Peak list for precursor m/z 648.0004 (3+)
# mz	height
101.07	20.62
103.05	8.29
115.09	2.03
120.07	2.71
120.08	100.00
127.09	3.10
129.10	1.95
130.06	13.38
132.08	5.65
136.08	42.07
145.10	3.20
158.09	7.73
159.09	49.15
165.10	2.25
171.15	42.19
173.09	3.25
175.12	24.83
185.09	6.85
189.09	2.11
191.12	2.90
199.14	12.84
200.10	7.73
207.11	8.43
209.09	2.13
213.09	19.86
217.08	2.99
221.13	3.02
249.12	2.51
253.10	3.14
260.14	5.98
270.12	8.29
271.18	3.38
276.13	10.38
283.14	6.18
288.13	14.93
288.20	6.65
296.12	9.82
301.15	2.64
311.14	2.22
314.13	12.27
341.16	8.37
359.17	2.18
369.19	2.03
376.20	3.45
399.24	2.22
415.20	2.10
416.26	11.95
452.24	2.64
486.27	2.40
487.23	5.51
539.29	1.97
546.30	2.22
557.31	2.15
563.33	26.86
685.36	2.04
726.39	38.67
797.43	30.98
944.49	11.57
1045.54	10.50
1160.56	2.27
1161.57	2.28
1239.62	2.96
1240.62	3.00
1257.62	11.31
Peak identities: 175.12 -> y1 +R, 288.20 -> y2 +L, 416.26 -> y3 +Q, 563.33 -> y4 +F, 726.39 -> y5 +Y, 797.43 -> y6 +A, 944.49 -> y7 +F, 1045.54 -> y8 +T, 1160.56 -> y9 +D, 1257.62 -> y10 +P, 199.14 -> b2 +VV, 486.27 -> b4 +WT, 557.31 -> b5 +A, 158.09 -> y1-NH3, 271.18 -> y2-NH3, 399.24 -> y3-NH3, 546.30 -> y4-NH3, 1239.62 -> y10-H2O, 539.29 -> b5-H2O, 171.15 -> a2, 145.10 -> internal-TA-CO, 173.09 -> internal-TA, 185.09 -> internal-PD-CO, 189.09 -> internal-DT-CO, 200.10 -> internal-AQ, 213.09 -> internal-PD, 217.08 -> internal-DT, 221.13 -> internal-TF-CO, 249.12 -> internal-TF, 260.14 -> internal-WT-CO, 270.12 -> internal-WT-H2O, 276.13 -> internal-FQ, 283.14 -> internal-YF-CO, 288.13 -> internal-WT, 296.12 -> internal-PDT-H2O, 301.15 -> internal-TAQ, 311.14 -> internal-YF, 314.13 -> internal-PDT, 341.16 -> internal-WTA-H2O, 359.17 -> internal-WTA, 487.23 -> internal-WTAQ, 101.07 -> immonium Q, 120.08 -> immonium F, 136.08 -> immonium Y, 159.09 -> immonium W, 1161.57 -> y9 isotope, 1240.62 -> y10-H2O isotope
Top candidate: VVWTAQPDTFAYFQLR
Posterior probability: 0.99
Theoretical neutral mass: 1940.9785 Da | Precursor error: +0.5 ppm | Explained intensity: 90% | Protein: Tenascin-X (TNXB, P22105) | Position in protein: 979-994 | Taxon: Homo sapiens

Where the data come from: Organism of origin: Homo sapiens. The sample: material: normal palmar fascia explant tissue; clinical group: normal (carpal tunnel surgery control). Enzyme used for proteolysis: trypsin. Spectrometer: Q Exactive.